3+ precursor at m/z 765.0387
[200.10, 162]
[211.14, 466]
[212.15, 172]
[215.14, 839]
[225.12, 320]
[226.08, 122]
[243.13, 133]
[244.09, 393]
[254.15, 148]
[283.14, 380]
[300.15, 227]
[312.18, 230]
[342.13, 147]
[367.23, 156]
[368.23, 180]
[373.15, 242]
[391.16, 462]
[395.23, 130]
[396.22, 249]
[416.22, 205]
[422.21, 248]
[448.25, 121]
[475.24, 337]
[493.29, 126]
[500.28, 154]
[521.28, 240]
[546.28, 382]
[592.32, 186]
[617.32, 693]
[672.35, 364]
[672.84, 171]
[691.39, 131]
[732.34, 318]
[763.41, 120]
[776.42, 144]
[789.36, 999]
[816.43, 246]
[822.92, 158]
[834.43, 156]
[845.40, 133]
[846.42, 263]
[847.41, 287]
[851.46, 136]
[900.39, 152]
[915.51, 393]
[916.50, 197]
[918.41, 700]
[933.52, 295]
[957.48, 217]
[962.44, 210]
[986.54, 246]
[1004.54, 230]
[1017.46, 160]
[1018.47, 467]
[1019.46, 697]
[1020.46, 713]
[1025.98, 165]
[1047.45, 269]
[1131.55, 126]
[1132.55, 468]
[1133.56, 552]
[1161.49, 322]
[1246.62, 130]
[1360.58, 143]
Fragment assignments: y2 312.18 | y3 475.24 | y4 546.28 | y5 617.32 | y6 732.34 | y7 789.36 | y8 918.41 | y9 1047.45 | y10 1161.49 | y12 1360.58 | y19++ 1025.98 | b2 243.13 | b3 300.15 | b7 763.41 | b9 933.52 | b10 1004.54 | y8-H2O 900.39 | y19-NH3++ 1017.46 | b2-H2O 225.12 | b4-H2O 395.23 | b8-H2O 816.43 | b9-H2O 915.51 | b9-NH3 916.50 | b10-H2O 986.54 | a2 215.14 | NE-H2O internal 226.08 | NE internal 244.09
Peptide call: ELGLVNHAVAQNEEGDAAYHR
Assignment confidence: confident, 99%
Other candidates: none found
Modified residues: none
Molecular formula: C97H149N31O34
Calculated monoisotopic mass: 2292.0883 Da
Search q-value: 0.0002
Protein's organism: Rattus norvegicus
Residues the ladder does not order: E1-L2, L4-H7, A8-V9, H20-R21

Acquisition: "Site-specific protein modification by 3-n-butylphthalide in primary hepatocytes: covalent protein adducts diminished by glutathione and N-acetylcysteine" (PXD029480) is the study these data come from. The sample was taken from Rattus norvegicus. Protein cleavage by trypsin. Analysis was carried out on Q Exactive HF-X.